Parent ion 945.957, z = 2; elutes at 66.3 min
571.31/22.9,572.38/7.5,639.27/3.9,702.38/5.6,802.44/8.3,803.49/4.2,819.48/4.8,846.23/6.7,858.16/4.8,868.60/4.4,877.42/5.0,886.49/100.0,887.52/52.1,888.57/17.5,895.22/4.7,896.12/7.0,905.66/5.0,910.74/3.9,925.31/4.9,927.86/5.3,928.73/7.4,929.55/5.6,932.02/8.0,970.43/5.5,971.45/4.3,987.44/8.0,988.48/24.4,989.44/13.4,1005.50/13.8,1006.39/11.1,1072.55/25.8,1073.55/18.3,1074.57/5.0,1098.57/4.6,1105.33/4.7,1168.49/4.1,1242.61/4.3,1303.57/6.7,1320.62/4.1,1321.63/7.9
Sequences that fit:
- AYDNGQGLWPSMPVAER	90%
Modifications: none
Elemental formula: C83H123N23O26S
Calculated mass: 1889.8730 Da
Explained intensity: 72%
Bonds covered: 5 of 16
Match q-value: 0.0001
Measured neutral mass: 1889.899 Da
Order not shown by the fragments: A1-Q6, G7-L8, P10-S11, P13-R17
Explained peaks: 571.31 (y5); 572.38 (y5 iso1); 702.38 (y6); 802.44 (b8-17); 803.49 (b8-17 iso1); 819.48 (b8); 886.49 (y8); 887.52 (y8 iso1); 987.44 (b9-18); 988.48 (b9-17); 989.44 (b9-17 iso1); 1005.50 (b9); 1006.39 (b9 iso1); 1072.55 (y9); 1073.55 (y9 iso1); 1242.61 (y11); 1303.57 (b12-17); 1320.62 (b12)

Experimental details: Cells washed in phosphate buffer, sonicated, proteins precipitated with 2D Clean-Up kit, resuspended in urea buffer; label-free LC-MS/MS on Orbitrap Fusion. Experimental condition: organism: Azotobacter chroococcum; strain: NCIMB 8003; material: cells. Digestion enzyme: trypsin. Instrument used: Orbitrap Fusion. Fragmentation used: CID. Fragment m/z values are accurate only to about 0.5.